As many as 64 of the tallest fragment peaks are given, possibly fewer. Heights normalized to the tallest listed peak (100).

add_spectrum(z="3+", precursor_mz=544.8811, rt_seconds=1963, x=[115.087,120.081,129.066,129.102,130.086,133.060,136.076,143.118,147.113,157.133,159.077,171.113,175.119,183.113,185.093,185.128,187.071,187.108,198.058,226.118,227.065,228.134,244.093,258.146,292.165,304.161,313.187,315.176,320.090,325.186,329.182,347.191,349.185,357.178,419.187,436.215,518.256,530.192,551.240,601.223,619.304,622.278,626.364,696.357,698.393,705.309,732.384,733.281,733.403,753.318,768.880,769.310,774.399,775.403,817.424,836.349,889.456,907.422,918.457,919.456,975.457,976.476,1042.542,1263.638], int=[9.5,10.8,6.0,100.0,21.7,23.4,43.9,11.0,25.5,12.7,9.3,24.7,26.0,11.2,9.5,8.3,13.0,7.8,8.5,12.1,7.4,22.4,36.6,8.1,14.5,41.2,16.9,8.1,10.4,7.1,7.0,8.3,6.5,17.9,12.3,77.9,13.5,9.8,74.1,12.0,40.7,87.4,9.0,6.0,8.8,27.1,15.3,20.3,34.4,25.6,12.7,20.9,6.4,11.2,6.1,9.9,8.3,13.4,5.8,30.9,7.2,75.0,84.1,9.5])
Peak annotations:
mz,ion
175.119,y1+ +R
349.185,y3+ +SS
436.215,y4+ +S
551.240,y5+ +D
622.278,y6+ +A
753.318,y7+ +M
244.093,b2+ +DQ
733.281,b7+
419.187,y4-NH3+
227.065,b2-NH3+
320.090,int. GM[+15.9949]D
What it could be: {"DQGM[+15.9949]DVAM[+15.9949]MADSSSR": 0.65, "DQGM[+15.9949]DVAMM[+15.9949]ADSSSR": 0.35}
Protein: V-type proton ATPase catalytic subunit A (SMACR_07533, A0A8S8ZUJ3)
Residues: 558-572
Organism: Sordaria macrospora
Precursor neutral mass: 1631.621 Da

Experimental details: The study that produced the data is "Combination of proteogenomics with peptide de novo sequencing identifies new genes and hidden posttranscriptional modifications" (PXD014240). The origin of the sample is Sordaria macrospora. Sample conditions: strain: R19027 (wild type); genotype: wild type; genome: PRJNA391581; material: mycelium; time: 7 days; medium: BMM liquid medium; method: trypsin digestion, pH 8. Peptides were produced with trypsin as the protease.